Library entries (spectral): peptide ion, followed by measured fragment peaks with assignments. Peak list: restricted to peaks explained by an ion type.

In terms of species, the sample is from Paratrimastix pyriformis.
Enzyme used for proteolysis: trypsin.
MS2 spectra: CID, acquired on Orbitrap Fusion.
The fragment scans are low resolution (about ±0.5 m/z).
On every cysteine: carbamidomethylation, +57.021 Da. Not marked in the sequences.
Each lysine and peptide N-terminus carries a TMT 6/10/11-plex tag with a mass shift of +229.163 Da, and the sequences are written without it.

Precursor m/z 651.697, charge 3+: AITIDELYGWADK
(376.29, 112) [y1]
(436.88, 85) [b6++]
(491.21, 522) [y2]
(492.27, 152) [y2 13C]
(493.38, 211) [b7++]
(562.30, 390) [y3]
(563.39, 115) [y3 13C]
(574.94, 268) [b8++]
(603.79, 229) [b9++]
(645.79, 82) [parent-H2O+++]
(696.67, 457) [b10++]
(732.22, 1000) [b11++]
(748.36, 125) [y4]
(789.60, 149) [b12++]
(805.50, 261) [y5]
(806.42, 70) [y5 13C]
(872.40, 132) [b6]
(1205.66, 94) [b9]
Match probability: 0.99

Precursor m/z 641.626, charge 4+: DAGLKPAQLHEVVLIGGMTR
(464.21, 57) [y4]
(465.20, 19) [y4 13C]
(472.55, 124) [b5++]
(497.51, 204) [b10+++]
(521.24, 285) [y5]
(522.33, 50) [y5 13C]
(540.49, 885) [b11+++]
(573.53, 920) [b12+++]
(606.58, 1000) [y11++ or b13+++]
(620.53, 190) [b8++]
(634.23, 175) [y6]
(662.92, 30) [y12++]
(677.18, 274) [b9++]
(681.94, 80) [b15+++]
(740.64, 27) [y19+++]
(747.40, 183) [y7]
(748.47, 72) [y7 13C]
(846.41, 130) [y8]
(909.16, 26) [b13++]
(945.54, 92) [y9]
(946.67, 64) [y9 13C]
Match probability: 0.99

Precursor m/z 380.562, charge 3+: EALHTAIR
(290.17, 59) [y5-H2O++]
(299.25, 34) [y5++]
(340.76, 87) [b4++]
(374.68, 1000) [parent-H2O+++]
(430.25, 26) [b2]
(460.23, 126) [y4]
(461.09, 20) [y4 13C]
(543.36, 120) [b3]
Match probability: 0.99

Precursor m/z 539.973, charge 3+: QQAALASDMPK
(302.66, 88) [y3++]
(371.23, 78) [b5++]
(376.17, 72) [y1]
(406.75, 463) [b6++]
(439.22, 30) [y6++]
(450.40, 131) [b7++]
(473.28, 1000) [y2]
(474.30, 99) [y2 13C]
(498.72, 196) [b8-H2O++]
(507.81, 592) [b8++]
(531.12, 107) [y8++]
(573.31, 589) [b9++]
(604.23, 87) [y3]
(628.18, 83) [b4]
(719.33, 34) [y4]
(741.30, 82) [b5]
(806.26, 29) [y5]
(1014.59, 93) [b8]
(1015.51, 31) [b8 13C]
(1145.48, 43) [b9]
Match probability: 0.99

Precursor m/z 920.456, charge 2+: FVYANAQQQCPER
(349.30, 219) [a1]
(377.23, 434) [b1]
(378.33, 150) [b1 13C]
(384.22, 76) [y3-NH3]
(401.24, 101) [y3]
(448.32, 93) [a2]
(476.22, 550) [b2]
(477.23, 190) [b2 13C]
(561.14, 155) [y4]
(562.26, 77) [y4 13C]
(639.23, 414) [b3]
(640.33, 169) [b3 13C]
(689.20, 117) [y5]
(710.28, 230) [b4]
(817.40, 168) [y6]
(818.22, 102) [y6 13C]
(824.41, 253) [b5]
(911.69, 193) [parent-H2O++]
(912.38, 1000) [parent-NH3++]
(945.29, 102) [y7]
(1023.53, 172) [b7]
(1130.45, 471) [y9]
(1131.47, 355) [y9 13C]
(1151.54, 118) [b8]
(1184.65, 71) [y10-NH3]
(1201.55, 511) [y10]
(1202.61, 425) [y10 13C]
(1279.72, 124) [b9]
(1364.68, 501) [y11]
(1463.67, 202) [y12]
(1665.79, 84) [b12]
Match probability: 0.99